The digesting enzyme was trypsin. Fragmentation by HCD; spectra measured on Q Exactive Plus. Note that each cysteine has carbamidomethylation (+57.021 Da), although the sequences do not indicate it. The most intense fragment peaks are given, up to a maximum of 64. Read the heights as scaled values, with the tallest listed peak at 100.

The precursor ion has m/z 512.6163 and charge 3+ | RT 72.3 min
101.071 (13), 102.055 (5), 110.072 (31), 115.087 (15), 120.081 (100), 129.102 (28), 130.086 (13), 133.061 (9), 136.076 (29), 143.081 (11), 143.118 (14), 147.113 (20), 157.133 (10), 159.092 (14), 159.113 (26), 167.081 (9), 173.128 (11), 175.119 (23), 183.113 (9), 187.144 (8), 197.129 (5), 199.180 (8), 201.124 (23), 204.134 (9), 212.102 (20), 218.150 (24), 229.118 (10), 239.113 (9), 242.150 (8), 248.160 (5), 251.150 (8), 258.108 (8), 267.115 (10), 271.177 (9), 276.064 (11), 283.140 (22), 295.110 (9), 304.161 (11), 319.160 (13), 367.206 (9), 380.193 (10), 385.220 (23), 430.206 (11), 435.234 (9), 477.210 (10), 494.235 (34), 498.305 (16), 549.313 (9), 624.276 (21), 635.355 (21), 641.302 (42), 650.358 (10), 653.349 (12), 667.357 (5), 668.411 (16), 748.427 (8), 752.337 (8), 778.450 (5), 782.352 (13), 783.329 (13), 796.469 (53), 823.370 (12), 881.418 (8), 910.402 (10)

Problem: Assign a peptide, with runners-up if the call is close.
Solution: PNPANFVGAGIIHTK
Match probability: 0.99
Not ruled out: n/a

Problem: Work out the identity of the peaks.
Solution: 120.08 immonium F | 796.47 y8+ | 641.30 b6+ | 494.24 b5+ | 110.07 immonium H | 129.10 y1-H2O+ | 385.22 y3+ | 283.14 int NPA | 624.28 b6-NH3+ | 212.10 b2+ | 147.11 y1+ | 498.31 y4+ | 668.41 y6+ | 130.09 y1-NH3+ | 430.21 int PANF | 477.21 b5-NH3+ | 380.19 b4+ | 367.21 y3-H2O+ | 239.11 int HT | 251.15 int IH | 242.15 int AGI | 778.45 y8-H2O+ | 248.16 y2+

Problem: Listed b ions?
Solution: b2, b4, b5 and b6.

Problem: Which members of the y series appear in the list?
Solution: y1, y2, y3, y4, y6 and y8.

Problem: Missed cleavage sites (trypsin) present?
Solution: Zero.

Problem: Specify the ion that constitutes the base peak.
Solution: The signal at m/z 120.081 is annotated immonium F: the immonium ion of phenylalanine.